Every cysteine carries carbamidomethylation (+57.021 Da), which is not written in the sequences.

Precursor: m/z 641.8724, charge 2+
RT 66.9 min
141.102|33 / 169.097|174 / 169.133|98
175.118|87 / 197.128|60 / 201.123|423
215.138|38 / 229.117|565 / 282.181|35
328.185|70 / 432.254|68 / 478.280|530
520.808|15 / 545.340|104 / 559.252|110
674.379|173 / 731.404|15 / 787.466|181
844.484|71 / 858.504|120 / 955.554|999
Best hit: DLVPAIELAVSR [almost certain]
PTMs: none | Elemental formula: C57H99N15O18 | Precursor mass error: +0.8 ppm | Matched intensity: 94% | Backbone bonds with an ion: 8 of 11 | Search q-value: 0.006 | Observed mass: 1281.730 Da | Order taken from the database: D1-L2, A9-S11
Annotation: 175.118 = y1; 432.254 = y4; 545.340 = y5; 674.379 = y6; 787.466 = y7; 858.504 = y8; 955.554 = y9; 478.280 = y9++; 229.117 = b2; 328.185 = b3; 201.123 = a2; 141.102 = int(PA-CO); 169.097 = int(PA); 169.133 = int(VP-CO); 197.128 = int(VP); 282.181 = int(PAI)

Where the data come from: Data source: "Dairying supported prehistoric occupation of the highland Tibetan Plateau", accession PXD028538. Calculus demineralized in EDTA, SP3 protocol (GuHCl, TCEP, CAA, magnetic beads), trypsin digestion, C18 StageTip desalting; nanoACQUITY C18 HSS T3 nanoLC, Q Exactive DDA top-12 HCD, positive mode. Sample conditions: extract: SP3 protein extraction, tryptic peptides. Protein cleavage by trypsin. The peptides were measured on Q Exactive.